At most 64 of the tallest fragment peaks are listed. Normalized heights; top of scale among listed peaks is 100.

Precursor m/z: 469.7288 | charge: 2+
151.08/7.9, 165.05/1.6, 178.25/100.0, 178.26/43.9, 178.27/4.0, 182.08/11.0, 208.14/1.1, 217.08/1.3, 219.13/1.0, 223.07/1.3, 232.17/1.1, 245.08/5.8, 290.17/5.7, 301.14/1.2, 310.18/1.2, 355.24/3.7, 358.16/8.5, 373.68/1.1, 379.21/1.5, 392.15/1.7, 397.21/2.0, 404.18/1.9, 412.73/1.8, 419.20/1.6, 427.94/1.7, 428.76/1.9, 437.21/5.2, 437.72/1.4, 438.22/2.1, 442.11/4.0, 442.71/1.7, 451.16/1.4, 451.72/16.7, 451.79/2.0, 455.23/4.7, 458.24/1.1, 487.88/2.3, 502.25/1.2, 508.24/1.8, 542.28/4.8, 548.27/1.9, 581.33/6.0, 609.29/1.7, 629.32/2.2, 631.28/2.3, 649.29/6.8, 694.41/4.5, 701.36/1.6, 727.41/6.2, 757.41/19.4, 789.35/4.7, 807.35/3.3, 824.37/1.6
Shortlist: {"ETVTAM(+15.99)ASL": 0.90}
Precursor error: +0.4 ppm | Explained intensity: 11% | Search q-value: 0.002 | Protein: Histone deacetylase 4 (HDAC4, P56524) | Protein's organism: Homo sapiens | Measured neutral mass: 937.443 Da
Labelled peaks:
- y2 +SL, 219.13
- y3 +A, 290.17
- y4 +M(+15.99), 437.21
- y5 +A, 508.24
- y6 +T, 609.29
- b5, 502.25
- b6 +M(+15.99), 649.29
- b8 +AS, 807.35
- y4-H2O, 419.20
- b6-H2O, 631.28
- b8-H2O, 789.35
Further peaks fit a co-eluting peptide: DELLASKY (2+), giving y1 182.08, b2 245.08, y2 310.18, b3 358.16, y3 397.21, b5 542.28, y5 581.33, b6 629.32, y6 694.41, b7 757.41

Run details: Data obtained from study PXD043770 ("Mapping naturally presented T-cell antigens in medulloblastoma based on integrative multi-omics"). This sample is of Homo sapiens origin. Sample conditions: material: brain tumor tissue; clinical group: medulloblastoma; extract: HLA class I immunoprecipitation (W6/32). No protease was added before measurement. The measurements used Orbitrap Fusion Lumos as the mass spectrometer and CID for fragmentation.